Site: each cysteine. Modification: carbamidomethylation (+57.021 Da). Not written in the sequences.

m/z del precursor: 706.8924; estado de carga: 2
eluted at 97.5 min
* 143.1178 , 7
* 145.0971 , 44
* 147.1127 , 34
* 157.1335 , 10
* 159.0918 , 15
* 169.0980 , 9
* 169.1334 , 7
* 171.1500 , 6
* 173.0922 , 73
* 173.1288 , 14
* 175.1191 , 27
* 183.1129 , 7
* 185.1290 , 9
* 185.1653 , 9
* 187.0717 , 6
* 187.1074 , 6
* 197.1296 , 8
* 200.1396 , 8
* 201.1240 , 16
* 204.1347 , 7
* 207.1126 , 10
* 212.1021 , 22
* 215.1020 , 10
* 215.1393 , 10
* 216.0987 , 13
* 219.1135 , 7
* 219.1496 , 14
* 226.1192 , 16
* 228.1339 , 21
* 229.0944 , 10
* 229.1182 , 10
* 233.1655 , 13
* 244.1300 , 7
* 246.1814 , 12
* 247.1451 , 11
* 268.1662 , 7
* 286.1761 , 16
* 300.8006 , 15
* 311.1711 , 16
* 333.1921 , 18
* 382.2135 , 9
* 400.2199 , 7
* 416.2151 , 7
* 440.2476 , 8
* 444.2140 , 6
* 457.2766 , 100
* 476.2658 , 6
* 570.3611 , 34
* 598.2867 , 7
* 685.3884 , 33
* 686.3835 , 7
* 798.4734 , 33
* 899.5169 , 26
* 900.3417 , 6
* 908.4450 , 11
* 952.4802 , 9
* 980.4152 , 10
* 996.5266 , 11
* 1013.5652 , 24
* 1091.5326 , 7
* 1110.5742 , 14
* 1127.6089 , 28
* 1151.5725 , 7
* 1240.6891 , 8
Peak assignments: 147.1127 (y1 +K) | 246.1814 (y2 +V) | 457.2766 (y4 +PN) | 570.3611 (y5 +L) | 685.3884 (y6 +D) | 798.4734 (y7 +L) | 899.5169 (y8 +T) | 1013.5652 (y9 +N) | 1127.6089 (y10 +N) | 1240.6891 (y11 +L) | 173.0922 (b2 +TA) | 286.1761 (b3 +L) | 400.2199 (b4 +N) | 440.2476 (y4-NH3) | 1110.5742 (y10-NH3) | 268.1662 (b3-H2O) | 598.2867 (b6-NH3) | 145.0971 (a2) | 157.1335 (internal AL-CO) | 185.1290 (internal AL) | 197.1296 (internal TL-H2O) | 200.1396 (internal LN-CO) | 201.1240 (internal LD-CO) | 212.1021 (internal PN) | 215.1393 (internal TL) | 216.0987 (internal NT) | 228.1339 (internal LN) | 229.0944 (internal NN) | 229.1182 (internal LD) | 311.1711 (internal PNV)
Sequence: TALNNTLDLPNVK
Probability correct: 0.99
Alternatives: nothing close
Molecular formula: C61H105N17O21; Theoretical neutral mass: 1411.7671 Da; Error: +2.2 ppm; Share of listed intensity explained: 66%; Backbone bonds with an ion: 10 of 12; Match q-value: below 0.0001; Residues the ladder does not order: T1-A2, P10-N11

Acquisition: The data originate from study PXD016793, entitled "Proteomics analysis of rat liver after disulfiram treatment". Derived from Rattus norvegicus. Experimental condition: strain: Sprague-Dawley; material: liver; treatment: none (standard diet alone); dose: 0 mg/kg body weight; medium: standard diet; time: 12 weeks. Proteins were digested with trypsin. MS instrument: Q Exactive | fragmentation: HCD.